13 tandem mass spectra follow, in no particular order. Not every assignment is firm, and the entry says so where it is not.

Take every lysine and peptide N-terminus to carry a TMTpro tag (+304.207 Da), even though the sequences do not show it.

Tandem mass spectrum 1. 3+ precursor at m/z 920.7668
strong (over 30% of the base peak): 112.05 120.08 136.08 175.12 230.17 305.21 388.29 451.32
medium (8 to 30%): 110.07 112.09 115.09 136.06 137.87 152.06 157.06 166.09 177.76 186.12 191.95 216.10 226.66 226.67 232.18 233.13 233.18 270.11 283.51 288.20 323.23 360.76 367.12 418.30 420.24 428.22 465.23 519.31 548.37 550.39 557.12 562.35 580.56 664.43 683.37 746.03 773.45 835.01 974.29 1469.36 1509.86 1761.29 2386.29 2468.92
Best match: unidentified

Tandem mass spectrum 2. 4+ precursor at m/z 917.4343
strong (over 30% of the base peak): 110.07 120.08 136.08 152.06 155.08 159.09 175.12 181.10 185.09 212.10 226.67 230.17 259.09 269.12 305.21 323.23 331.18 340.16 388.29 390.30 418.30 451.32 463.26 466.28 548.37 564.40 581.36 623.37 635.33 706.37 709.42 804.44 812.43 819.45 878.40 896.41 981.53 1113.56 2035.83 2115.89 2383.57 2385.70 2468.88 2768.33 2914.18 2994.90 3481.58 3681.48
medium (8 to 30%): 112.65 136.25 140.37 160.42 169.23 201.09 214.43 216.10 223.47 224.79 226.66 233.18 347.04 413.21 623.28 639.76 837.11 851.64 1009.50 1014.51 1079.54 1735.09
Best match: no reliable match

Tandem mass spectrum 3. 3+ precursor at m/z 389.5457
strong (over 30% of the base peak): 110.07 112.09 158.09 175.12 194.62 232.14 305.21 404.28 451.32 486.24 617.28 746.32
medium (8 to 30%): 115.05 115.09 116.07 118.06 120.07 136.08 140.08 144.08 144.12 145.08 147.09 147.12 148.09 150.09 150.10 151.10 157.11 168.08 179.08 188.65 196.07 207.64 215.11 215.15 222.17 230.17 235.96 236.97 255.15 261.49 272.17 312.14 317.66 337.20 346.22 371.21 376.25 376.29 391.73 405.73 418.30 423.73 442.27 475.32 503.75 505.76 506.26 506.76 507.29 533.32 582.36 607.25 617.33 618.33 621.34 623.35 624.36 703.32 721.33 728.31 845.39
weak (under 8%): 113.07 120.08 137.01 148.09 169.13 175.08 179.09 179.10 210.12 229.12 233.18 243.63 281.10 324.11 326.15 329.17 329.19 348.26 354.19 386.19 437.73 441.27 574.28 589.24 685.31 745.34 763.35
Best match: VEMDRGR - 85%
Protein match: DNA replication licensing factor MCM4 (MCM4, P33991) | Protein positions: 315-321 | Organism: Homo sapiens | Order not shown by the fragments: M3-D4
Fragment matches: y1 (175.12) | y2 (232.14) | y3^2 (194.62) | y5^2 (317.66) | y6 (763.35) | b1 (404.28) | b2 (533.32) | y1-18 (157.11) | y1-17 (158.09) | y2-17 (215.11) | y3-17 (371.21) | y4-17 (486.24) | y4-17^2 (243.63) | y5-17 (617.28) | y6-18 (745.34) | y6-17 (746.32) | a1 (376.29) | immonium R-17 (112.09) | intact tag (305.21)

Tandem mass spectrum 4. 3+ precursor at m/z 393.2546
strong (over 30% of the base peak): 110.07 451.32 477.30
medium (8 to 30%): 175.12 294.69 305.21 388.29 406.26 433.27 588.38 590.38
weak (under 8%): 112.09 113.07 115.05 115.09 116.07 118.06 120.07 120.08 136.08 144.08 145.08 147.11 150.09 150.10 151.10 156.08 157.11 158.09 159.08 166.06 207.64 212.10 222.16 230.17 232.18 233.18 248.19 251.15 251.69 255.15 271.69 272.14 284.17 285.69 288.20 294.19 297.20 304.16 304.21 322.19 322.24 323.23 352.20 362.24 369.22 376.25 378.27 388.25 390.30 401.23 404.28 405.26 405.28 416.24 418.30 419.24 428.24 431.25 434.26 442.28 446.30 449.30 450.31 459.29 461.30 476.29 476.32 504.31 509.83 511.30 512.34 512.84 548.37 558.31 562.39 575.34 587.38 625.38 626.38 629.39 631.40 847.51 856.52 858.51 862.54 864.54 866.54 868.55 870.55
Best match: unidentified

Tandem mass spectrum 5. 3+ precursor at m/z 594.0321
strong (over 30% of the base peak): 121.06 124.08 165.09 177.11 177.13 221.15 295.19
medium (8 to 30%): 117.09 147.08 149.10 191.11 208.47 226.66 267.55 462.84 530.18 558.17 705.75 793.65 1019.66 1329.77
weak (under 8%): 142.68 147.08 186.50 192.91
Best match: unknown

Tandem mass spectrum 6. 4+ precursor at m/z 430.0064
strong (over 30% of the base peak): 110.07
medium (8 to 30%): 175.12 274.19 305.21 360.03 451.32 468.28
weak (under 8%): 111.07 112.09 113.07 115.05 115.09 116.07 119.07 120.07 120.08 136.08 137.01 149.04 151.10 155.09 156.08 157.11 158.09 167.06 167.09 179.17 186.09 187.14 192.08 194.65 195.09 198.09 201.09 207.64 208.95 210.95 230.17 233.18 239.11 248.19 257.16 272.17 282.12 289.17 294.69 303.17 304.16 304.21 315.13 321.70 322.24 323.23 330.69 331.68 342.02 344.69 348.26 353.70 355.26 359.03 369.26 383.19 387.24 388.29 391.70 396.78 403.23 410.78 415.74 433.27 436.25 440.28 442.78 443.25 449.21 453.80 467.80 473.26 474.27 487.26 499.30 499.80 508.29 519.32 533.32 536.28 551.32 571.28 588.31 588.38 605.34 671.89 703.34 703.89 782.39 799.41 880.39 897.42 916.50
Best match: no confident match

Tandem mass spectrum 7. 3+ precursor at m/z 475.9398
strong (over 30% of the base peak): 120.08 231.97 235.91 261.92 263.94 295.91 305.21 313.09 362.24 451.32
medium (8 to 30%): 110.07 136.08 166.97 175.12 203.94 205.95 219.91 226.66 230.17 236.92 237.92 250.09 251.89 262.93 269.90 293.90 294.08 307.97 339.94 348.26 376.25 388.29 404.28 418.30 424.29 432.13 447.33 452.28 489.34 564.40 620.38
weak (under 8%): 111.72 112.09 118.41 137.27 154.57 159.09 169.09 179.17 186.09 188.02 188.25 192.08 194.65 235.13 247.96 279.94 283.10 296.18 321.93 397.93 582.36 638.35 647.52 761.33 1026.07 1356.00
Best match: no reliable match

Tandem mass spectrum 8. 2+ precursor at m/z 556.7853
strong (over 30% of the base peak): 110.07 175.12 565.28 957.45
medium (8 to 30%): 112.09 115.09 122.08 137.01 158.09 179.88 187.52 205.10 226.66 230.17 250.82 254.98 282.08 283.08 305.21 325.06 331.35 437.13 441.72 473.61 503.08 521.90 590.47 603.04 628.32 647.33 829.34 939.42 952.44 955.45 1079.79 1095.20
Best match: unassigned

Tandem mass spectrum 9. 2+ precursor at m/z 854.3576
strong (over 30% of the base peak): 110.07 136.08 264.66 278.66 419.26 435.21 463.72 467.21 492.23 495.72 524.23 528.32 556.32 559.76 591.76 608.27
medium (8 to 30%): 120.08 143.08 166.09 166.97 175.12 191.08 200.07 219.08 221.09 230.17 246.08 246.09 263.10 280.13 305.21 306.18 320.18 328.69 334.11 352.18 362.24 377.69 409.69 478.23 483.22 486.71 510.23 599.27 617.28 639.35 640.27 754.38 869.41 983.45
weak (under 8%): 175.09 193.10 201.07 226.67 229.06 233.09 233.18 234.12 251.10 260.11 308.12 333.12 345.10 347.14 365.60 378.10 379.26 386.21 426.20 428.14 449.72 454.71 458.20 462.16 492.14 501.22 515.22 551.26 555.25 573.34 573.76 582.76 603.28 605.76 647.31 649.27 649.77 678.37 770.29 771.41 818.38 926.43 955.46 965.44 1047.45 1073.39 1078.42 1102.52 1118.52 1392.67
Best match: no reliable match

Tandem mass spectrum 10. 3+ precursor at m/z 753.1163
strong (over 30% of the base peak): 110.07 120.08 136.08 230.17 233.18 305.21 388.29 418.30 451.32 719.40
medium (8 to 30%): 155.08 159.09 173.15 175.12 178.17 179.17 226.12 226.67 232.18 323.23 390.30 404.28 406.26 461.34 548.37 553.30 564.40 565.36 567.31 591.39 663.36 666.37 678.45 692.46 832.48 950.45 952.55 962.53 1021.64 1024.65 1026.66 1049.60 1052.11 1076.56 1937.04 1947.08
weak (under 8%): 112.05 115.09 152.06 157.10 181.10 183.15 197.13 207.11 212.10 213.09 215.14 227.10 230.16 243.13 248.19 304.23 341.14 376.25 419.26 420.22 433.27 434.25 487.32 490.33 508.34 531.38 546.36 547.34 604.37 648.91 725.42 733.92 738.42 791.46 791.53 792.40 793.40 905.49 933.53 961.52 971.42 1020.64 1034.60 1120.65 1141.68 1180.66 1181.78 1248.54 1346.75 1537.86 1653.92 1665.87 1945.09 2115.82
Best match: TQEELKELLNK - 85%
Protein match: Lysine-specific histone demethylase 1A (KDM1A, O60341) | Protein positions: 437-447 | Organism: Homo sapiens | Order not shown by the fragments: Q2-E3, K6-E7
Fragment matches: y1 (451.32) | y2 (565.36) | y3 (678.45) | y4 (791.53) | b1 (406.26) | b3 (663.36) | b4 (792.40) | b5 (905.49) | b7^2 (733.92) | intact tag (305.21)

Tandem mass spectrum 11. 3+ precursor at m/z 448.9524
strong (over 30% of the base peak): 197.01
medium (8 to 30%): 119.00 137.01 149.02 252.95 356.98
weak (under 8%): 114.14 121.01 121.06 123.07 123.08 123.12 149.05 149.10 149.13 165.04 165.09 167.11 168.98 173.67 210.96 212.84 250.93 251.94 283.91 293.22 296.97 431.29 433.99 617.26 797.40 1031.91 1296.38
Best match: no peptide assigned

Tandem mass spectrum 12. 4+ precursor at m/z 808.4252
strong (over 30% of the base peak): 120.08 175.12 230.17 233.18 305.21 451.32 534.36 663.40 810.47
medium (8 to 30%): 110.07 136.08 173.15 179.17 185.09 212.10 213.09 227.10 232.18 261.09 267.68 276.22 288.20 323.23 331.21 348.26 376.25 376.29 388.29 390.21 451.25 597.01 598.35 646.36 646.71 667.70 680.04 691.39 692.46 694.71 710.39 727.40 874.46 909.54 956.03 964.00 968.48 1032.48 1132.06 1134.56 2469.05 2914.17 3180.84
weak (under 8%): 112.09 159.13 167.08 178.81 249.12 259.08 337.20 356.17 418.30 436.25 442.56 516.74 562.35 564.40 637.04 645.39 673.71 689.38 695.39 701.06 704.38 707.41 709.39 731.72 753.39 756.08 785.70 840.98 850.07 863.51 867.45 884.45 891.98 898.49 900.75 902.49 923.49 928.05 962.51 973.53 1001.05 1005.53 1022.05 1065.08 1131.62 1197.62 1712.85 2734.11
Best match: no peptide assigned

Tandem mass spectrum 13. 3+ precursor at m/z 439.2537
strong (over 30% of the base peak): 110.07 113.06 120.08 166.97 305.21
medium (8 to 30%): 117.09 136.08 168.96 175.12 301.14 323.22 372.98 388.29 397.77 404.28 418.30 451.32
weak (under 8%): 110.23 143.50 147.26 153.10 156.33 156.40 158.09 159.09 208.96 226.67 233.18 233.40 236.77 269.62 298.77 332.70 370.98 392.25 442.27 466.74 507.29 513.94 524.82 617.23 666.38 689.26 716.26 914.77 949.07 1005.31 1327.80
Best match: no confident match

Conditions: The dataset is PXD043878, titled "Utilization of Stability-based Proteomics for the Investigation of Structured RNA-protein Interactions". Biological source: Homo sapiens. LNCaP nuclear lysates treated with RNA ligands; SPROX, TPP or triple helix pulldown; iFASP digestion, TMT 16-plex labelling, offline C18 cleanup; LC-MS/MS on Orbitrap Exploris 480. Sample details: strain: LNCaP; material: nuclear lysate. Protease: trypsin. Peptides were fragmented with HCD and the spectra were recorded on Orbitrap Exploris 480.